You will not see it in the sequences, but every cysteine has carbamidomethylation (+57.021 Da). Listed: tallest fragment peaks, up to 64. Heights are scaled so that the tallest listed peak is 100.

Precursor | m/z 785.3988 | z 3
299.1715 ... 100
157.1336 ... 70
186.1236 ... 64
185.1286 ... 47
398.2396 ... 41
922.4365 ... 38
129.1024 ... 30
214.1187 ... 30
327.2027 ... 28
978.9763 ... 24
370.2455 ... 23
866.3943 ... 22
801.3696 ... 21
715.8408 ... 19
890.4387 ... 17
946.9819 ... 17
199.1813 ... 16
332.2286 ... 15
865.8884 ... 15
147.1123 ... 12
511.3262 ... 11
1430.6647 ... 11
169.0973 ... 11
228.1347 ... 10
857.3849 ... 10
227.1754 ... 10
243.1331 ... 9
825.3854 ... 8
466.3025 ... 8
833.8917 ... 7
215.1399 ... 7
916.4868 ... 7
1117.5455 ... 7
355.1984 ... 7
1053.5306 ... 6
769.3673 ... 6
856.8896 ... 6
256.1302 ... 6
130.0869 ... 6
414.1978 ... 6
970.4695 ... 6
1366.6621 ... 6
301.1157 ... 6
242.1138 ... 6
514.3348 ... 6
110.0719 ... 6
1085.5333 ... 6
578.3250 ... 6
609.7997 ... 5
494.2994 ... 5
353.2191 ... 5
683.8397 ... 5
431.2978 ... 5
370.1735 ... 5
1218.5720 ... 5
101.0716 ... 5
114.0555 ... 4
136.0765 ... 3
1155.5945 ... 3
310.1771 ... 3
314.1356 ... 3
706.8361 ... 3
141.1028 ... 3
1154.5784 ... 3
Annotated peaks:
ion	m/z
y1	147.1123
y3	332.2286
y4	431.2978
y9	1117.5455
y10^2	609.7997
y12	1430.6647
y12^2	715.8408
y14^2	801.3696
y15^2	865.8884
y16^2	922.4365
y17^2	978.9763
y19^2	1085.5333
b2	185.1286
b3	299.1715
b4	398.2396
b5	511.3262
y1-18	129.1024
y1-17	130.0869
y5-64	514.3348
y8-64	916.4868
y12-64^2	683.8397
y12-18^2	706.8361
y14-64^2	769.3673
y15-64^2	833.8917
y15-18^2	856.8896
y15-17^2	857.3849
y16-64^2	890.4387
y17-64^2	946.9819
y17-17^2	970.4695
y19-64^2	1053.5306
b5-17	494.2994
a2	157.1336
a4	370.2455
int. GK	186.1236
int. LL-28	199.1813
int. NV	214.1187
int. LE-28	215.1399
int. LL	227.1754
int. IN	228.1347
int. LE	243.1331
int. EGN	301.1157
int. PDT	314.1356
int. INV	327.2027
int. LEGN	414.1978
imm H	110.0719
y15^2 M+1	866.3943
Potential peptides:
1. AINVLLEGNPDTHSWEM[+15.9949]VGKK [very high]
Mods: oxidation on M17
Elemental formula: C103H164N28O33S
Precursor mass error: +0.4 ppm
Intensity explained: 90%
Organism: Homo sapiens

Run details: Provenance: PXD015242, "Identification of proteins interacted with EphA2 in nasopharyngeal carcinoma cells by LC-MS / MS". Sample organism: Homo sapiens. Sample conditions: strain: 5-8F nasopharyngeal carcinoma cell line; material: cell lysate; health: nasopharyngeal carcinoma; extract: anti-EphA2 co-immunoprecipitate, SDS-PAGE in-gel tryptic digest. Enzymatic digestion was performed using trypsin. The fragmentation method was HCD, and the measurements were made on Q Exactive.